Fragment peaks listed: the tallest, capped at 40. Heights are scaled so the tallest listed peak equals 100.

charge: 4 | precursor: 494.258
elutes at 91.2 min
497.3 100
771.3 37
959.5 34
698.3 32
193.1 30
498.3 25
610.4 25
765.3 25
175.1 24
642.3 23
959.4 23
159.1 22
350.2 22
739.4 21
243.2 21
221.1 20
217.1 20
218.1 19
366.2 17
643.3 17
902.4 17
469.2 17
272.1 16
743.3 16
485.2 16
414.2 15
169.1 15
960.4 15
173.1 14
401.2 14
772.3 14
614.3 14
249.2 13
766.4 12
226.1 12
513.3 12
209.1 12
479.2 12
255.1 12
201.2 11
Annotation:
y4: 497.3
b7: 771.3
y8: 959.5
y4+i: 498.3
y5: 610.4
y1: 175.1
b6: 642.3
y6: 739.4
b8 or y7: 902.4
y2: 272.1
a7: 743.3
b4: 414.2
y8+i: 960.4
b7+i: 772.3
a6: 614.3
y4^2: 249.2
b5: 513.3
y4-18: 479.2
y2-17: 255.1
Possible identities:
1. AGREVEEMIGYEIPKPR | 99%
Formula: C86H140N24O27S
Calculated mass: 1973.0040 Da
Backbone bonds with an ion: 10 of 16
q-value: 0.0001
Protein match: Phosphoenolpyruvate-dependent phosphotransferase system (ptsP, P37177)

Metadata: Sample species: Escherichia coli. Experimental condition: material: cells. enzyme=trypsin. Recorded on Orbitrap Fusion Lumos. Fragment masses are of low resolution, good to about 0.5 m/z.